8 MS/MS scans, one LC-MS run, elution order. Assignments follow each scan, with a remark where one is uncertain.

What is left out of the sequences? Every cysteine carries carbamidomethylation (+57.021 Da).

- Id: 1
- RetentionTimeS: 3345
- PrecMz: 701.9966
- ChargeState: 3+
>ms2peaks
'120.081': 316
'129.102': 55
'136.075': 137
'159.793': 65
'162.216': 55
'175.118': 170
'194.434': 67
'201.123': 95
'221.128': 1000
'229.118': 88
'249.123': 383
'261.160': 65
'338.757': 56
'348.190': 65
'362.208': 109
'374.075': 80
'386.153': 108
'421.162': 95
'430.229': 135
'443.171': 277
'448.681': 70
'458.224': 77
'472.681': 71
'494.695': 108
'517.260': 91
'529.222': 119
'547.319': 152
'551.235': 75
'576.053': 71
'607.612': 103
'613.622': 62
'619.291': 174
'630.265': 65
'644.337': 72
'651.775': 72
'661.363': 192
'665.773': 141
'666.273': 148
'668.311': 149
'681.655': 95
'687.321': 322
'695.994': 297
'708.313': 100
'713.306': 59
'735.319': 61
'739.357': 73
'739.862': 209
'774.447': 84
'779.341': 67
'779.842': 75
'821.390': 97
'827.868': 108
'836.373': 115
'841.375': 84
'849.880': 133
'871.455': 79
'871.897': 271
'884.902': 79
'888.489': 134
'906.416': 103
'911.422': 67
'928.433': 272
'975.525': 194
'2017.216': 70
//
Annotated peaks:
* 120.081 = immonium F
* 175.118 = y1
* 201.123 = LS internal
* 221.128 = a2
* 249.123 = b2
* 261.160 = FL internal
* 362.208 = b3
* 547.319 = y5
* 619.291 = y17 3+
* 644.337 = y6-NH3
* 661.363 = y6
* 668.311 = y18 3+
* 695.994 = parent-H2O 3+
* 735.319 = y13-NH3 2+
* 774.447 = y7
* 827.868 = y15-NH3 2+
* 836.373 = y15 2+
* 871.455 = y8-NH3
* 871.897 = y16 2+
* 888.489 = y8
* 928.433 = y17 2+
* 975.525 = y9
Suggested sequence: TFLAGQDNMLSNINTVATR, carrying a calcium ion in place of two protons (+37.947 Da) at an undetermined site
Confidence in the match: 90%
Also possible: none

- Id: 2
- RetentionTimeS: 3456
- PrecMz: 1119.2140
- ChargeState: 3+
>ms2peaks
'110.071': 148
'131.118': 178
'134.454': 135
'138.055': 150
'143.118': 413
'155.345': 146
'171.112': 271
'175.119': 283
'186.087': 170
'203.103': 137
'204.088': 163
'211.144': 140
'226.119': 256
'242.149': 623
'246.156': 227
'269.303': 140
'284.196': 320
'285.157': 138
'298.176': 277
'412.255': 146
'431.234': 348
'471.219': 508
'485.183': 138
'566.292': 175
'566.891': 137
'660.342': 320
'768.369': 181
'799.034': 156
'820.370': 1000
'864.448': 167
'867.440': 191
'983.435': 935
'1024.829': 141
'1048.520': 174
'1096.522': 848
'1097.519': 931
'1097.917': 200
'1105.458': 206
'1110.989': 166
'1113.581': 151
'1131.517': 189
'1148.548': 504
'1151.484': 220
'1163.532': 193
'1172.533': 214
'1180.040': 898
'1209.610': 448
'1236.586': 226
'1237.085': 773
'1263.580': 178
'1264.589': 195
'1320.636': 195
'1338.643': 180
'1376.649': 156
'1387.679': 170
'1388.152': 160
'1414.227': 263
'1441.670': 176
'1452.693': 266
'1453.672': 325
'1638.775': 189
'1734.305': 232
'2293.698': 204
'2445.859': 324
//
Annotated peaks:
* 143.118 = a2
* 171.112 = b2
* 175.119 = y1
* 186.087 = QG internal
* 211.144 = LP internal
* 242.149 = LQ internal
* 246.156 = y2
* 284.196 = b3
* 298.176 = PK(+72.02) internal
* 412.255 = b4
* 431.234 = y4
* 566.292 = b6-NH3
* 660.342 = y6
* 768.369 = b8-NH3
* 820.370 = y7
* 867.440 = b9-NH3
* 983.435 = y8
* 1096.522 = y9
* 1097.519 = y9 isotope
* 1131.517 = y18 2+
* 1180.040 = y19 2+
* 1209.610 = y10
* 1236.586 = y20 2+
* 1320.636 = y11-H2O
* 1338.643 = y11
* 1452.693 = y12
Suggested sequence: GILQGNAMVLPK(+72.02)YNM(+15.99)NANEILYCTQGQAR
Confidence in the match: 55%
Also possible: other (45%)

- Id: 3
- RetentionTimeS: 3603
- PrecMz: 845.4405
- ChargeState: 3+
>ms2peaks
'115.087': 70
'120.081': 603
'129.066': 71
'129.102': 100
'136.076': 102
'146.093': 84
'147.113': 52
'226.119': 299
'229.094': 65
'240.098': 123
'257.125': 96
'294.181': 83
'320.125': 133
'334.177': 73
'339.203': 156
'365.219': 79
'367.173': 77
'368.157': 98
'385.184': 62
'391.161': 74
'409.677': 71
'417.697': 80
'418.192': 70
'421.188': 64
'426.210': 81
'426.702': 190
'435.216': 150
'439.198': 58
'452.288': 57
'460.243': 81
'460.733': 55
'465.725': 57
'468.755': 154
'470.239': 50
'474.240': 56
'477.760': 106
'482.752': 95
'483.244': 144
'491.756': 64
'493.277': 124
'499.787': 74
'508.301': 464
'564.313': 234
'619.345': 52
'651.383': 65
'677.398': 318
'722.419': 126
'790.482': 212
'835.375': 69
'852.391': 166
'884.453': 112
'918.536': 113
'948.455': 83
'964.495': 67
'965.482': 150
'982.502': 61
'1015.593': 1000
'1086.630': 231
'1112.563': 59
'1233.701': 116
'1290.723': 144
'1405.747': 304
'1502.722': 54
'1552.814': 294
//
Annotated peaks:
* 120.081 = immonium F
* 129.102 = y1-H2O
* 147.113 = y1
* 226.119 = PQ internal
* 229.094 = NN internal
* 240.098 = b2-NH3
* 257.125 = b2
* 294.181 = y2
* 320.125 = FN(+0.98)G internal
* 339.203 = y6 2+
* 365.219 = y3
* 367.173 = b3-H2O
* 368.157 = b3-NH3
* 385.184 = b3
* 391.161 = N(+0.98)GFA internal
* 426.210 = b7-H2O 2+
* 426.702 = b7-NH3 2+
* 435.216 = b7 2+
* 452.288 = PQIL internal
* 470.239 = QNNI internal
* 482.752 = b8-H2O 2+
* 483.244 = b8-NH3 2+
* 491.756 = b8 2+
* 493.277 = y4
* 499.787 = y9-NH3 2+
* 508.301 = y9 2+
* 564.313 = y5
* 651.383 = PQILAQ internal
* 677.398 = y6
* 790.482 = y7
* 852.391 = b7-NH3
* 918.536 = y8
* 964.495 = b8-H2O
* 965.482 = b8-NH3
* 982.502 = b8
* 1015.593 = y9
* 1086.630 = y10
* 1233.701 = y11
* 1290.723 = y12
* 1405.747 = y13
* 1552.814 = y14
Suggested sequence: QQQKQNNIFN(+0.98)GFAPQILAQAFK
Confidence in the match: 90%
Also possible: none
Modified residues: deamidation on N10
Formula: C115H176N32O33

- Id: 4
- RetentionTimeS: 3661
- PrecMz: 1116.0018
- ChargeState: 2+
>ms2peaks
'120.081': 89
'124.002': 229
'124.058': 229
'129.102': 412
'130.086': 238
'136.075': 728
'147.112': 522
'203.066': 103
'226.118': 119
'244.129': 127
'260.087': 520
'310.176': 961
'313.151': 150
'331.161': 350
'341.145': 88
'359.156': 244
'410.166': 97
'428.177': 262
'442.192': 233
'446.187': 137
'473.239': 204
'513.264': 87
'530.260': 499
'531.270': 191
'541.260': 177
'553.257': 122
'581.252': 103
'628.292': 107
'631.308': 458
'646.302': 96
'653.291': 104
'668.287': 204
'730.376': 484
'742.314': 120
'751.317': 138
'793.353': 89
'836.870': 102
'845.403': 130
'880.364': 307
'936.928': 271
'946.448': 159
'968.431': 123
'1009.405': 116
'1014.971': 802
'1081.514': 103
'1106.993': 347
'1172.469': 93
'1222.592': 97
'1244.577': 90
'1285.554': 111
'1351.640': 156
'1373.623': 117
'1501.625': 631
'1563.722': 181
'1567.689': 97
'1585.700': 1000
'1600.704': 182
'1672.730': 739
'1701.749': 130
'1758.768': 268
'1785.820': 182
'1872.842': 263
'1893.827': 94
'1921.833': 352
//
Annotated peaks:
* 129.102 = y1-H2O
* 130.086 = y1-NH3
* 136.075 = immonium Y
* 147.112 = y1
* 203.066 = b2
* 226.118 = GVS-H2O internal
* 244.129 = GVS internal
* 260.087 = b3
* 310.176 = y2
* 331.161 = a4
* 341.145 = b4-H2O
* 359.156 = b4
* 428.177 = b5-H2O
* 446.187 = b5
* 473.239 = y3
* 530.260 = y4
* 541.260 = b6-H2O
* 628.292 = b7-H2O
* 631.308 = y5
* 646.302 = b7
* 730.376 = y6
* 793.353 = y13 2+
* 836.870 = y14 2+
* 845.403 = y7
* 880.364 = b9
* 936.928 = y16 2+
* 946.448 = y8
* 1009.405 = b10
* 1014.971 = y18 2+
* 1106.993 = parent-H2O 2+
* 1172.469 = b11
* 1222.592 = y10
* 1285.554 = b12
* 1351.640 = y11
* 1501.625 = b14
* 1567.689 = y13-H2O
* 1585.700 = y13
* 1600.704 = b15
* 1672.730 = y14
* 1701.749 = b16
* 1758.768 = b17
* 1785.820 = y15
* 1872.842 = y16
* 1893.827 = a18
* 1921.833 = b18
Suggested sequence: SDGVSLSPDEYITDVTGYYK with a sodium ion in place of a proton (+21.982 Da) (unlocalised)
Confidence in the match: 90%
Also possible: none

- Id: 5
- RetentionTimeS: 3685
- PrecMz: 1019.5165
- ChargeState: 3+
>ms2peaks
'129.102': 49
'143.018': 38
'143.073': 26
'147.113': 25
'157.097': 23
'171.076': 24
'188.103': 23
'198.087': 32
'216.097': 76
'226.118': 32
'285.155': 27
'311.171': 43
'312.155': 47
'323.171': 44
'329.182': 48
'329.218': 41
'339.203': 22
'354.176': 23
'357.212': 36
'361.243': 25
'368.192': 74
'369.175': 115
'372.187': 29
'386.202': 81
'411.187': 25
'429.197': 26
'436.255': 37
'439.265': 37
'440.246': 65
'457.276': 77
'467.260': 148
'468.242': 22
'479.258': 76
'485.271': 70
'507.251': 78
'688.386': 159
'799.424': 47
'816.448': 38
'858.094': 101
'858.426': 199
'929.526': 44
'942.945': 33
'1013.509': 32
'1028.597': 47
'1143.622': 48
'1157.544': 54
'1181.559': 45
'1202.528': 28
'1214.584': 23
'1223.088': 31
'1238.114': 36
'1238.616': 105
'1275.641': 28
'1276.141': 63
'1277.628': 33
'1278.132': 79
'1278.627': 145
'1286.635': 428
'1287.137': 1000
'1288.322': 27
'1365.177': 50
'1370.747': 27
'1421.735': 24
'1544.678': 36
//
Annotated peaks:
* 129.102 = y1-H2O
* 147.113 = y1
* 188.103 = a2
* 198.087 = b2-H2O
* 216.097 = b2
* 285.155 = LGN internal
* 311.171 = b3-H2O
* 312.155 = b3-NH3
* 323.171 = PPQ internal
* 329.182 = b3
* 339.203 = PQL internal
* 357.212 = SLGV internal
* 361.243 = y3
* 368.192 = b4-H2O
* 369.175 = b4-NH3
* 386.202 = b4
* 429.197 = PTET internal
* 436.255 = PPQL internal
* 440.246 = LQPT internal
* 457.276 = a5
* 467.260 = b5-H2O
* 468.242 = b5-NH3
* 485.271 = b5
* 688.386 = y6
* 799.424 = y7-NH3
* 816.448 = y7
* 929.526 = y8
* 1013.509 = parent-H2O 3+
* 1028.597 = y9
* 1143.622 = y10
* 1238.114 = y22 2+
* 1277.628 = y23-H2O 2+
* 1278.132 = y23-NH3 2+
* 1278.627 = y23-NH3 2+ isotope
* 1286.635 = y23 2+
* 1287.137 = y23 2+ isotope
* 1370.747 = y12
Suggested sequence: QSLGVPPQLGNACNLDNLDVLQPTETIK plus a sodium ion in place of a proton (+21.982 Da), site not determined
Confidence in the match: 20%
Also possible: QSLGVPPQIGNACNLDNLDVLQPTETIK, carrying a sodium ion in place of a proton (+21.982 Da) at an undetermined site (20%); other (60%)

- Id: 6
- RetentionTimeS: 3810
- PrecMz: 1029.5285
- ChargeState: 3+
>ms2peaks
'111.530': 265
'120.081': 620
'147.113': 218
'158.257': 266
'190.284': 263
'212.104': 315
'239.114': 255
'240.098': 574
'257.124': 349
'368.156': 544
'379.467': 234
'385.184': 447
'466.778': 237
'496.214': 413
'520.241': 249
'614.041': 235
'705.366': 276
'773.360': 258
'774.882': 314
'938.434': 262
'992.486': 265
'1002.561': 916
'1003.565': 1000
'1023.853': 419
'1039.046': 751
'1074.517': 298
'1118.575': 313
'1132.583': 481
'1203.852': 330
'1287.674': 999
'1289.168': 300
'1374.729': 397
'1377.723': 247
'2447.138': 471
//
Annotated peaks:
* 120.081 = immonium F
* 147.113 = y1
* 212.104 = PN internal
* 239.114 = b2-H2O
* 240.098 = b2-NH3
* 257.124 = b2
* 368.156 = b3-NH3
* 385.184 = b3
* 496.214 = b4-NH3
* 705.366 = b6-H2O
* 774.882 = b14-NH3 2+
* 992.486 = b8-H2O
* 1002.561 = y9
* 1003.565 = y9 isotope
* 1023.853 = parent-NH3 3+
* 1374.729 = y13
Suggested sequence: QQQQPLTWPSGKN(+0.98)AFSGIDPNIIAEAFK
Confidence in the match: 55%
Also possible: QQQQPLTWPSGKNAFSGIDPNIIAEAFK at M+1 (35%)

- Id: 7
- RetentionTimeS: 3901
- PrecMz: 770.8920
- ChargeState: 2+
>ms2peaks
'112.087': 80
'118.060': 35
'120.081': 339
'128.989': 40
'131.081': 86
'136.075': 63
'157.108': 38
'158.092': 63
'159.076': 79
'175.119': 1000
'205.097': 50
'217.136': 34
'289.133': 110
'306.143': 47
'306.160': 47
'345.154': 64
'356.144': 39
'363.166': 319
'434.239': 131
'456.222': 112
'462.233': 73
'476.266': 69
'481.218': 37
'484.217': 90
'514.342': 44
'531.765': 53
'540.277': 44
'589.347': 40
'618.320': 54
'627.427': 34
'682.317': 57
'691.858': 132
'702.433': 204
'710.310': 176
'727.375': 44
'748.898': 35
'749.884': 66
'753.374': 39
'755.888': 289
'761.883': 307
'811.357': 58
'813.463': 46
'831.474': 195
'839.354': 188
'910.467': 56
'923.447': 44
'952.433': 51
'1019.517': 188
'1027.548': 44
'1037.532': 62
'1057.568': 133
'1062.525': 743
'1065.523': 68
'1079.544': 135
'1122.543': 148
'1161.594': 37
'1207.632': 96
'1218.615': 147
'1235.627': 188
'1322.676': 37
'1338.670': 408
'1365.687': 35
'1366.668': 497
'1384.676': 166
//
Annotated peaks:
* 112.087 = immonium R-NH3
* 120.081 = immonium F
* 131.081 = a2
* 157.108 = y1-H2O
* 158.092 = y1-NH3
* 159.076 = b2
* 175.119 = y1
* 205.097 = FG internal
* 289.133 = y2-NH3
* 306.143 = b3
* 306.160 = y2
* 345.154 = b4-H2O
* 363.166 = b4
* 434.239 = a5
* 462.233 = b5
* 476.266 = y4
* 531.765 = y9-NH3 2+
* 540.277 = y9 2+
* 589.347 = y5
* 618.320 = y11 2+
* 682.317 = a7
* 691.858 = y12 2+
* 702.433 = y6
* 710.310 = b7
* 727.375 = y13 2+
* 761.883 = parent-H2O 2+
* 811.357 = a8
* 813.463 = y7-H2O
* 831.474 = y7
* 839.354 = b8
* 952.433 = b9
* 1037.532 = a10
* 1062.525 = y9-NH3
* 1065.523 = b10
* 1079.544 = y9
* 1122.543 = b11
* 1161.594 = y10-NH3
* 1207.632 = a12
* 1218.615 = y11-NH3
* 1235.627 = b12
* 1338.670 = a13
* 1365.687 = y12-NH3
* 1366.668 = b13
Suggested sequence: SAFGVPEEIIGLMR with a sodium ion in place of a proton (+21.982 Da) (unlocalised)
Confidence in the match: 90%
Also possible: none

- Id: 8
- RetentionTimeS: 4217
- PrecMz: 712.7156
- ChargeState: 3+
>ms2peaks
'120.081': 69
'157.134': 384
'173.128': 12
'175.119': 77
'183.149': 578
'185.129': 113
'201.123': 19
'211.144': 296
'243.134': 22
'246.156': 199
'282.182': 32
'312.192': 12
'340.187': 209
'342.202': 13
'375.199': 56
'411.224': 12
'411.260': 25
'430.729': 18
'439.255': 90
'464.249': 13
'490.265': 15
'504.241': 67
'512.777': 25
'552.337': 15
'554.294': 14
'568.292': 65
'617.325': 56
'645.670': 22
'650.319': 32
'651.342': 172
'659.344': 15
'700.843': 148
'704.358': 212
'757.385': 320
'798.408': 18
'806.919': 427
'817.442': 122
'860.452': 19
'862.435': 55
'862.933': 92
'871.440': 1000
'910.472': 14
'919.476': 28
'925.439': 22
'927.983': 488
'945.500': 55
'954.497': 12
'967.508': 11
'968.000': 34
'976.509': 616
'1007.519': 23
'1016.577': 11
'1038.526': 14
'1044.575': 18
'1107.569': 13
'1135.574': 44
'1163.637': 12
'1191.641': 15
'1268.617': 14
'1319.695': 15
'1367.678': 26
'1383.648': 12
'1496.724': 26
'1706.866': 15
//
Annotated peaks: none
Suggested sequence: no peptide assigned

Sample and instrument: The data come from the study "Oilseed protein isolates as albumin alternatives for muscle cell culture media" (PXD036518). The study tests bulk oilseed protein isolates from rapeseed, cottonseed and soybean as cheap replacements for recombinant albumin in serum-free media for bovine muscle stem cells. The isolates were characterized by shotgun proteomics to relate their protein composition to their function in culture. The sample: organism: Brassica napus; material: rapeseed protein isolate; extract: alkaline extraction, acid precipitation, soluble at pH 7.2, ultrafiltration 3 kDa. The digesting enzyme was trypsin. For these measurements the instrument was Orbitrap Exploris 480 and fragmentation was done by HCD.